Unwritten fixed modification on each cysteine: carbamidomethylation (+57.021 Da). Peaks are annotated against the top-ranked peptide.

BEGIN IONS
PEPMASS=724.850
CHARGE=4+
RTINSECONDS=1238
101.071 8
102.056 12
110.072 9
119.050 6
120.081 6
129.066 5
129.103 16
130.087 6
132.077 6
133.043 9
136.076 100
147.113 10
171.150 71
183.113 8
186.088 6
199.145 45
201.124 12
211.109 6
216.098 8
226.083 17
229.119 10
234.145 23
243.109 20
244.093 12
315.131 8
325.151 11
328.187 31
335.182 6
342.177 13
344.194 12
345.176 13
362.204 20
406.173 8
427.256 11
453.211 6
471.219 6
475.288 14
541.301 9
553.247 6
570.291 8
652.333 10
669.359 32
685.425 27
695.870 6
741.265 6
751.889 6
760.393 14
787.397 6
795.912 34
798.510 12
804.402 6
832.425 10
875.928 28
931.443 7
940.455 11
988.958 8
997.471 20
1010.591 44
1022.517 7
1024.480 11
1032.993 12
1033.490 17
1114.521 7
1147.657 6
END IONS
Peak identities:
147.11 y1 +K
234.15 y2 +S
362.20 y3 +Q
475.29 y4 +I
685.43 y6 +PL
798.51 y7 +L
1010.59 y9 +PD
1147.66 y10 +H
695.87 y12^2+ +EN
760.39 y13^2+ +E
795.91 y14^2+ +A
875.93 y15^2+ +C
940.46 y16^2+ +E
997.47 y17^2+ +N
1032.99 y18^2+ +A
1114.52 y19^2+ +Y
199.15 b2 +VV
328.19 b3 +E
427.26 b4 +V
541.30 b5 +N
669.36 b6 +Q
832.43 b7 +Y
129.10 y1-H2O
130.09 y1-NH3
344.19 y3-H2O
345.18 y3-NH3
787.40 y14-NH3^2+
931.44 y16-H2O^2+
988.96 y17-NH3^2+
1024.48 y18-NH3^2+
652.33 b6-NH3
171.15 a2
186.09 internal AN
201.12 internal VE-CO
211.11 internal VE-H2O
216.10 internal QS
226.08 internal NE-H2O
229.12 internal VE
243.11 internal NQ
244.09 internal NE
315.13 internal ANE
342.18 internal VNQ
406.17 internal NQY
471.22 internal EVNQ
101.07 immonium Q
102.06 immonium E
110.07 immonium H
133.04 immonium C(cam)
136.08 immonium Y
1033.49 y18^2+ M+1
Best match: VVEVNQYANECAEENHPDLPLIQSK - 99%
Modifications: only the fixed ones
Monoisotopic mass: 2895.3709 Da
Backbone bonds with an ion: 20 of 24
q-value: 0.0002

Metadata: Proteolysis was carried out with trypsin. Acquisition was done on Q Exactive Plus.